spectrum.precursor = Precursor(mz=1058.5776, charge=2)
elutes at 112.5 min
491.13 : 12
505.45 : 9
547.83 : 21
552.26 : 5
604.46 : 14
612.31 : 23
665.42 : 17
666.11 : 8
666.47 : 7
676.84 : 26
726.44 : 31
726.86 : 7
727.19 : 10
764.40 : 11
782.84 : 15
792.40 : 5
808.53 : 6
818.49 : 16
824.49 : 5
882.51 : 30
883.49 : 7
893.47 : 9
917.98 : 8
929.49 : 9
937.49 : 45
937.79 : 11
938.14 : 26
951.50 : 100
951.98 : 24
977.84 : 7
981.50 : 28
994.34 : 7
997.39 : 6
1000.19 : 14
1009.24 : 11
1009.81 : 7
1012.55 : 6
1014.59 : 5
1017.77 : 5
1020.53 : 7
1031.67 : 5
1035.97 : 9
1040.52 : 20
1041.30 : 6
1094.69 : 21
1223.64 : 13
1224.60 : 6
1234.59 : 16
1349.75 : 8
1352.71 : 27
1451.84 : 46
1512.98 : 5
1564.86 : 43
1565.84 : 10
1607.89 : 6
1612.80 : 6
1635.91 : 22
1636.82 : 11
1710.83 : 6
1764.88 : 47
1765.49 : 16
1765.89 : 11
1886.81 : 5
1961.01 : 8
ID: [TMTpro]-TVVYDVLEEVIAEHPV (prob. 99%)
Elemental formula: C91[13C]7H155N19[15N]2O30
Precursor error: -0.8 ppm
Intensity explained: 53%
Bond coverage: 15 of 15
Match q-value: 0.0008
Source protein: DNA-directed RNA polymerase subunit beta' (rpoC, A0ABY3WDV2)
Location: 481-496
Peptide ends: one end was not made by the enzyme
Order not fixed by the main ion series: none
Peak assignments: b2 505.45; y5 552.26; b3 604.46; y6 665.42; y7 764.40; b5 882.51; b5 M+1 883.49; y8 893.47; b14(2+) 951.50; b6 981.50; b15(2+) 1000.19; b7 1094.69; b8 1223.64; b8 M+1 1224.60; y11 1234.59; y12 1349.75; b9 1352.71; b10 1451.84; y13 1512.98; b11 1564.86; b11 M+1 1565.84; a12 1607.89; b12 1635.91; b12 M+1 1636.82; y15 1710.83; b13 1764.88

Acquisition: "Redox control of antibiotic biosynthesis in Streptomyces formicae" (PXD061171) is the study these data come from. The sample is from Streptomyces formicae. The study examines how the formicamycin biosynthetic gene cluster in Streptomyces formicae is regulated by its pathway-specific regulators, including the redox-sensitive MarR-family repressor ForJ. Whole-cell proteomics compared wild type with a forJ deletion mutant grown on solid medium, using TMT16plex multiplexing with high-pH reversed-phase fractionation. The sample: material: whole-cell biomass; medium: SFM agar; time: 5 days growth. Protease for the digest: trypsin. Instrument = Orbitrap Eclipse; fragmentation = CID. Low-resolution MS/MS; allow 0.5 m/z on fragment masses.